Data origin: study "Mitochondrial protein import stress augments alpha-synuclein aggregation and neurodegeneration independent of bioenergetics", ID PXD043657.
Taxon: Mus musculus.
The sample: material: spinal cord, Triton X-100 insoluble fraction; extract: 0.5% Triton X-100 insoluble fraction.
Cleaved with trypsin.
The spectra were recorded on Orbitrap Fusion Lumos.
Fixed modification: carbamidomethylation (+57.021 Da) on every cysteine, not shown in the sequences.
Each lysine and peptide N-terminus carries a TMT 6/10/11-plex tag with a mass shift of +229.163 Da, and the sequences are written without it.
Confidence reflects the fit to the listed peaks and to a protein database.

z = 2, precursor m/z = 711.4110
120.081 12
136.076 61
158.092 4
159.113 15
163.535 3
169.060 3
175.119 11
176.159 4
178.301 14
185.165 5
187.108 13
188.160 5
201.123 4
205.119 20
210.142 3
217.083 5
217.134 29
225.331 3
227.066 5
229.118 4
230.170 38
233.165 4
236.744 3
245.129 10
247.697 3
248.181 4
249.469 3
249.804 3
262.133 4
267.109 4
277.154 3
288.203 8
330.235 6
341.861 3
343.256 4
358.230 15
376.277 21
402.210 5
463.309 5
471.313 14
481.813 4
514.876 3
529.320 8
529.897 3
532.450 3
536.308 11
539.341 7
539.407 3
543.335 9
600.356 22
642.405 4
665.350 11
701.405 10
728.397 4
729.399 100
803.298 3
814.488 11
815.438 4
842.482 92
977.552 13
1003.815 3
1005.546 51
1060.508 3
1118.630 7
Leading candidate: QIEELYLVSV [almost certain]
Chemical formula: C63[13C]4H109N12[15N]O20
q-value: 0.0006
Protein: Long-chain-fatty-acid--CoA ligase 6 (Acsl6, Q91WC3)
Protein's organism: Mus musculus
Annotated peaks: 729.399 (b4), 842.482 (b5), 136.076 (immonium Y), 1005.546 (b6), 230.170 (tag ion), 600.356 (b3), 205.119 (y2), 358.230 (b1), 471.313 (b2), 977.552 (a6), 187.108 (y2-H2O), 814.488 (a5), 701.405 (a4), 1118.630 (b7), 330.235 (a1), 277.154 (internal-LY)